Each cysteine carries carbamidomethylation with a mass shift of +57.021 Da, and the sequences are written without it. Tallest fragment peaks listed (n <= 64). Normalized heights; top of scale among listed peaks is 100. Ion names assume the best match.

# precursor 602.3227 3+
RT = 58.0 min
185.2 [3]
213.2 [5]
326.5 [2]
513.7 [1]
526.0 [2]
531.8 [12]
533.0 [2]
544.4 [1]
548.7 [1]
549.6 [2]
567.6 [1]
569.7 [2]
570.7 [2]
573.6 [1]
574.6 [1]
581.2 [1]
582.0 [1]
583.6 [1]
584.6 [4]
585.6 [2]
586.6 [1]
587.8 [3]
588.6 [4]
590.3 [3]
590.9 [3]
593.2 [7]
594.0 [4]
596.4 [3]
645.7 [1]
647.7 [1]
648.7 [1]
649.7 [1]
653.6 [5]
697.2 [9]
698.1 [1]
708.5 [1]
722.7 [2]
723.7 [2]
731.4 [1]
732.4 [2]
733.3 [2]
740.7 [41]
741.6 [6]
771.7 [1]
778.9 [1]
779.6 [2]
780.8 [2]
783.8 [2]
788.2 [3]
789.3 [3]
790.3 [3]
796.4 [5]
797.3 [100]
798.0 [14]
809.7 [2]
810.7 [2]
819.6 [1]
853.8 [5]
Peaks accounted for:
213.2,b2+
531.8,y14+++
697.2,y12++
740.7,y13++
797.3,y14++
853.8,y15++
Peptide: VLISSLQDCLHGIESK[Label:13C(6)] [0.99]
PTMs: a heavy SILAC label on K16; Molecular formula: C71[13C]6H131N21O26S; Monoisotopic mass: 1803.9496 Da; Bonds covered: 4 of 15; Organism: Homo sapiens; Residues the ladder does not order: S5-K16

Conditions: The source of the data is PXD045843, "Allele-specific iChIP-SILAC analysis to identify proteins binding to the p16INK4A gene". The material is from Homo sapiens. The proteins were cleaved with trypsin. Acquisition details: instrument LTQ Orbitrap Velos, fragmentation CID. Fragment m/z values are accurate only to about 0.5.